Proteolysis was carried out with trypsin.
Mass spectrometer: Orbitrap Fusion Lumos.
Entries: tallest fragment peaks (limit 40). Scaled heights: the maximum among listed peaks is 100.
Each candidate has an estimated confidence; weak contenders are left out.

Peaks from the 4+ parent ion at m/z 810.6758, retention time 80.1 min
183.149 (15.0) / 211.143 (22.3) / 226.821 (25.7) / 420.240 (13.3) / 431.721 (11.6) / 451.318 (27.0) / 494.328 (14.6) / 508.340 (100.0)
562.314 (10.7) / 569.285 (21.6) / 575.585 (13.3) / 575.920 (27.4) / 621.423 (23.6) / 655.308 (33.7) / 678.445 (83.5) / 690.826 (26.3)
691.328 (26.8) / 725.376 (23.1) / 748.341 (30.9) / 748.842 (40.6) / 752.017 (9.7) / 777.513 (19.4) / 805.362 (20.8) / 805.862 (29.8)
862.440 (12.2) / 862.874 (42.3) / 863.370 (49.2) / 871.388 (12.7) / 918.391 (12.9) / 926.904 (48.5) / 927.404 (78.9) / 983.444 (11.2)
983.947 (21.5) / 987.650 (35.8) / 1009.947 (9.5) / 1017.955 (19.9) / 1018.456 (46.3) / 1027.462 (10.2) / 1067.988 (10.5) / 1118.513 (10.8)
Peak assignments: y1 +K[TMTpro] (451.318), y2 +G (508.340), y3 +L (621.423), y4 +G (678.445), y5 +V (777.513), y7 +PL (987.650), y7 2+ (494.328), b1 +[TMTpro]-D (420.240), b3 +AA (562.314), b4 +Y (725.376), b5 +H (862.440), b5 2+ (431.721), b7 2+ +FQ (569.285), b9 2+ +GD (655.308), b10 2+ +A (690.826), b11 2+ +D (748.341), b12 2+ +N (805.362), b13 2+ +D (862.874), b14 2+ +Q (926.904), b15 2+ +L (983.444), b14-NH3 2+ (918.391), b16-H2O 2+ (1017.955), b16-NH3 2+ (1018.456), b17-NH3 2+ (1067.988), b18-NH3 2+ (1118.513), internal PL-CO (183.149), internal PL (211.143), b10 2+ isotope (691.328), b11 2+ isotope (748.842), b12 2+ isotope (805.862), b13 2+ isotope (863.370), b14 2+ isotope (927.404), b15 2+ isotope (983.947)
Possible identities:
- [TMTpro]-DAAYHFQGDADNDQLSVTPLVGLGK[TMTpro] - 99%
Modifications: a TMTpro tag on the N-terminus and a TMTpro tag on K25 | Calculated monoisotopic mass: 3238.6756 Da | Intensity explained: 90% | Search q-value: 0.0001 | Residues the ladder does not order: F6-Q7, G8-D9, S16-T18, P19-L20